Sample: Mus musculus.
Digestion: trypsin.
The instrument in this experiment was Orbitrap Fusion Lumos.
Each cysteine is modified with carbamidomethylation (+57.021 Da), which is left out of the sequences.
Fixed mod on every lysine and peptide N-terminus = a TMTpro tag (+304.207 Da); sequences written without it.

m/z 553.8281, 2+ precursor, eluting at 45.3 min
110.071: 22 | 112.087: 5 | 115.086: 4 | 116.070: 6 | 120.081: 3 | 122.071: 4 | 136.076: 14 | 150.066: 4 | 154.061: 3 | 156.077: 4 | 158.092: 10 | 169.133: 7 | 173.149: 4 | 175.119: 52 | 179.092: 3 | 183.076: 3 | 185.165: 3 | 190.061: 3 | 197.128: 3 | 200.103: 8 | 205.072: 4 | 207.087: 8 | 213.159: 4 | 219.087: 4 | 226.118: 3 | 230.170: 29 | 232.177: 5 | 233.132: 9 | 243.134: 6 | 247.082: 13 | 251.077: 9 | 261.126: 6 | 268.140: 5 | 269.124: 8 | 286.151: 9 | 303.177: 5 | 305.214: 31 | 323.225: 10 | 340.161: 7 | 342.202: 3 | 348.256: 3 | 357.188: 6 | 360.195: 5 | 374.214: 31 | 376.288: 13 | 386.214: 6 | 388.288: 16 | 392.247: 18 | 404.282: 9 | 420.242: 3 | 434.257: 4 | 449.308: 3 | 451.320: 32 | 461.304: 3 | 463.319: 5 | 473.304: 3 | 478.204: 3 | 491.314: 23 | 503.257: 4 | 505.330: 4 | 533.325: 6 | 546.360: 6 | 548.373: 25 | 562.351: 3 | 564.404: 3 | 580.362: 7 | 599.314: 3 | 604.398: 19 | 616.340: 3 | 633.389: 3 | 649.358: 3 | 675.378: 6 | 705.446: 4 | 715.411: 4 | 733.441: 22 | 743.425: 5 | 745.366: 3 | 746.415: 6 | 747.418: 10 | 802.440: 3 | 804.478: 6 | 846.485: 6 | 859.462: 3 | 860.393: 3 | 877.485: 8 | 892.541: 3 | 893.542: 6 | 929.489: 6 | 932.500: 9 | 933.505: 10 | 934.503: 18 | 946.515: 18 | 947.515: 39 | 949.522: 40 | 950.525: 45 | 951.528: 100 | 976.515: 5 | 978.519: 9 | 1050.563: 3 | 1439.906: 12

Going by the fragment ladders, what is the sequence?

The neutral mass of the precursor (m/z 553.8281, 2+) is 1105.642 Da.

y ions in order from the C-terminus, measured from water plus a proton (19.018):
y1 175.119: +156.101 = R
y2 303.177: +128.058 = Q
y3 374.214: +71.037 = A
y4 503.257: +129.043 = E
y5 616.340: +113.083 = L/I
y6 715.411: +99.071 = V
Step from the last y ion to MH+: 391.24 = S with the terminal +304.21

The b series goes from the N-terminus, and its starting value is a proton (1.007):
b1 392.247: +391.240 = S with the terminal +304.21
b2 491.314: +99.067 = V
b3 604.398: +113.084 = L/I
b4 733.441: +129.043 = E
b5 804.478: +71.037 = A
The whole peptide (MH+ - H2O) lies 284.16 above the last b ion, matching a gap that may be Q + R (this step gives no order)

With a calculated mass of 1105.642 Da, SVLEAQR is the matched peptide. The masses do not tell L from I, so that choice is not read from the ladders.

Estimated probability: 99%
Annotated peaks: 175.119 [y1], 303.177 [y2], 374.214 [y3], 503.257 [y4], 616.340 [y5], 715.411 [y6], 392.247 [b1], 491.314 [b2], 604.398 [b3], 733.441 [b4], 804.478 [b5], 158.092 [y1-NH3], 286.151 [y2-NH3], 357.188 [y3-NH3], 599.314 [y5-NH3], 473.304 [b2-H2O], 463.319 [a2], 705.446 [a4], 342.202 [VLE internal], 112.087 [R-NH3 immonium], 305.214 [whole tag]